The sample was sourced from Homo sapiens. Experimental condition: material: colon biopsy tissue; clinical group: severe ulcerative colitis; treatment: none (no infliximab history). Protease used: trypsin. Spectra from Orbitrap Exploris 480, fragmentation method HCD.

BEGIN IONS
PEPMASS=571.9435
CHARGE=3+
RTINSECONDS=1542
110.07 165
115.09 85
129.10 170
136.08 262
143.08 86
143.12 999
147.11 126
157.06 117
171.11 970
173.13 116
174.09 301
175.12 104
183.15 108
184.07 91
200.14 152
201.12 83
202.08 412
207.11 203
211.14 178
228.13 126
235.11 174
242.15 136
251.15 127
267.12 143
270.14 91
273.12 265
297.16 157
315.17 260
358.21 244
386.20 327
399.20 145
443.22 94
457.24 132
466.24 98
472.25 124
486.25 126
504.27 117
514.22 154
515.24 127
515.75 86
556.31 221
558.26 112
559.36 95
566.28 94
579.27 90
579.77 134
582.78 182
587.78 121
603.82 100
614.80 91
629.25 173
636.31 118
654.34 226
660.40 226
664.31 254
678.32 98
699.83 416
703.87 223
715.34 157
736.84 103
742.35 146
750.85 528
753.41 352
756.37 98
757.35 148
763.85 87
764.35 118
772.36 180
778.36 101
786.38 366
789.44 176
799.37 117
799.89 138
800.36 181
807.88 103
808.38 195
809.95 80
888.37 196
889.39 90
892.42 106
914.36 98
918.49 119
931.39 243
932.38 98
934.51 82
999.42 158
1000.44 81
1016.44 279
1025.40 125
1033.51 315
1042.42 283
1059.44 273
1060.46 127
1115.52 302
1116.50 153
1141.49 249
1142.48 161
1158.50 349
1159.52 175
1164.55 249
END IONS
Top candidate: VAASNIVQMK(+43.01)DDHDK
Probability correct: 0.85
Close rivals: -
PTMs: carbamylation on K10
Molecular formula: C70H116N22O26S
Monoisotopic mass: 1712.8152 Da
Intensity explained: 40%
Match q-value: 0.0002
Protein: Proteasome subunit beta type-2 (PSMB2, P49721)
Organism: Homo sapiens
Neutral mass: 1712.809 Da
Order not fixed by the main ion series: S4-N5, H13-D14
Marked peaks:
143.12: a2
171.11: b2
1158.50: y9
386.20: internal ASNI
1042.42: y8-NH3
1059.44: y8
273.12: internal ASN
315.17: internal SNI
1141.49: y9-NH3
931.39: y7
556.31: b6
808.38: y14²⁺+i
800.36: y6
772.36: y13²⁺
629.25: y5
129.10: y1-H2O
110.07: Imm-H
297.16: internal SNI-H2O
514.22: y4
399.20: y3
242.15: b3
579.77: y9²⁺
515.24: y13³⁺
147.11: y1
764.35: y13-NH3²⁺+i
636.31: y10²⁺
799.37: y14-NH3²⁺
736.84: y12²⁺
807.88: y14²⁺
914.36: y7-NH3
443.22: b5
566.28: precursor-NH3³⁺
763.85: y13-NH3²⁺